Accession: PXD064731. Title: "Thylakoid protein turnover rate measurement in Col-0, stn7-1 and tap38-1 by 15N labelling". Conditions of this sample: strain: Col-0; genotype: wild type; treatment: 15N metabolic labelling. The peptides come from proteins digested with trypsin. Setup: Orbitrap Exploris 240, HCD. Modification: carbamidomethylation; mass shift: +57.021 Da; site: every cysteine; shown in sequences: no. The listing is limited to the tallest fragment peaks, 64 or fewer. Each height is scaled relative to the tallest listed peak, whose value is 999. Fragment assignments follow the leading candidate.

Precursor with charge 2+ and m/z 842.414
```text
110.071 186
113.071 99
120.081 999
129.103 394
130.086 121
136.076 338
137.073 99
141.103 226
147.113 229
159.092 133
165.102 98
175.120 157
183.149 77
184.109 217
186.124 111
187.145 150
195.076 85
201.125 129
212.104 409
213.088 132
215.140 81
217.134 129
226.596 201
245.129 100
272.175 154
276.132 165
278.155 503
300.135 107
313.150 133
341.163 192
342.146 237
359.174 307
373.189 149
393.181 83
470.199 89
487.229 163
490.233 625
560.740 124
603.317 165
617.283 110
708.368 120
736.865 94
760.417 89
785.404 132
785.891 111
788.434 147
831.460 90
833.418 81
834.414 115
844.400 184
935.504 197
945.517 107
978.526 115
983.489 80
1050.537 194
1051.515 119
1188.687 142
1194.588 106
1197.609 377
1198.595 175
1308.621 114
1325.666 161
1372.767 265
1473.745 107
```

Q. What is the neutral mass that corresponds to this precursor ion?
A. 1682.813 Da. Working: subtract the proton mass 1.00728 from the m/z, then multiply by 2.

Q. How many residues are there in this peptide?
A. The peptide is 14 residues long.

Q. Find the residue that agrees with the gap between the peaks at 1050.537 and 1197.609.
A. The residue matching the gap of 147.072 is phenylalanine (F), residue mass 147.068.

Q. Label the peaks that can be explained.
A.
imm. F	120.081
y4+	490.233
y2+	278.155
b2+	212.104
y1-H2O+	129.103
y10+	1197.609
b3+	359.174
b3-NH3+	342.146
y1+	147.113
a2+	184.109
y8+	935.504
y9+	1050.537
b3-H2O+	341.163
y5+	603.317
b4+	487.229
y11+	1325.666
internal PFQ	373.189
y7+	788.434
internal PD	213.088
y13++	785.404
internal PF-CO	217.134
y1-NH3+	130.086
y11-NH3+	1308.621
internal GK	186.124
b5-NH3+	617.283
b10+	1194.588
internal PF	245.129
y12++	736.865
b4-NH3+	470.199
b2-NH3+	195.076
y3+	393.181
parent-H2O++	833.418

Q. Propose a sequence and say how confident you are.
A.
  NPFQFDFGKLPDMK, probability 99%